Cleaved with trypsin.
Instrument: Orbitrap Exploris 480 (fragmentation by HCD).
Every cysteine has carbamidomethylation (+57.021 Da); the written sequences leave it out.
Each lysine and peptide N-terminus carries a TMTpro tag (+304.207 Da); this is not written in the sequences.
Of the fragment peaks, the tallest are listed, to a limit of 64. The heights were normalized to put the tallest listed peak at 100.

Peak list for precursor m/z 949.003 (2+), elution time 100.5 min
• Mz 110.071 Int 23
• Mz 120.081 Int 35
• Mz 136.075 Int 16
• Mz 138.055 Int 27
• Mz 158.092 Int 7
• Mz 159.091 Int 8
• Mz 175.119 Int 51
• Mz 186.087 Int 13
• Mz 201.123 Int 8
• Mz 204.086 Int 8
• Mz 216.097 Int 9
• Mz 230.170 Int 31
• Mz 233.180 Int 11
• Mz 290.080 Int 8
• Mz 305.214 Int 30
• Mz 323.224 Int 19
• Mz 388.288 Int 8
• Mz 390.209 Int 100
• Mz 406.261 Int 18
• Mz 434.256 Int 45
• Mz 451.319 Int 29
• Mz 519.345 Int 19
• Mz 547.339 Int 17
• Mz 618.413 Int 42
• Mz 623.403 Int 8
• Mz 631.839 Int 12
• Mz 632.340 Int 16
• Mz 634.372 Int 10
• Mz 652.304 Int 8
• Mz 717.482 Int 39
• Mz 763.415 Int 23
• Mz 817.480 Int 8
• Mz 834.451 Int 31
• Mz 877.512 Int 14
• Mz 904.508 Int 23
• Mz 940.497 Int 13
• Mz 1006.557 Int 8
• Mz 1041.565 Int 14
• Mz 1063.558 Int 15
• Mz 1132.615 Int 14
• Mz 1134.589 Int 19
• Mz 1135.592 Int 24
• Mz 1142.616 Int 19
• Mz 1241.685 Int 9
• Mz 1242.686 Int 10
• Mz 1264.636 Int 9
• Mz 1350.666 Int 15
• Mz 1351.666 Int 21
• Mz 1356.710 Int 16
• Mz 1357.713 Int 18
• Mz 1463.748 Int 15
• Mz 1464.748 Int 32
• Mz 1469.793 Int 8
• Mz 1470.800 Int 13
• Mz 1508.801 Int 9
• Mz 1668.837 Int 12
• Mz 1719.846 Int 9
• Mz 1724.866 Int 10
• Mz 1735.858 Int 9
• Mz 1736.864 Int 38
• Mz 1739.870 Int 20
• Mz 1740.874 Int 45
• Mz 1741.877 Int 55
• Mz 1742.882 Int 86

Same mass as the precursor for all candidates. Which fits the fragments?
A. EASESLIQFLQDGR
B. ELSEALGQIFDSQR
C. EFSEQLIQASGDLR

Selected: B, ELSEALGQIFDSQR.

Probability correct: 99%
What each peak is: 120.08 [immonium F]; 158.09 [y1-NH3]; 175.12 [y1]; 305.21 [tag ion]; 390.21 [y3]; 406.26 [a1]; 434.26 [b1]; 519.35 [a2]; 547.34 [b2]; 634.37 [b3]; 652.30 [y5]; 763.42 [b4]; 834.45 [b5]; 1063.56 [y9]; 1132.62 [b8]; 1134.59 [y10]; 1135.59 [y10+i]; 1350.67 [y12]; 1351.67 [y12+i]; 1463.75 [y13]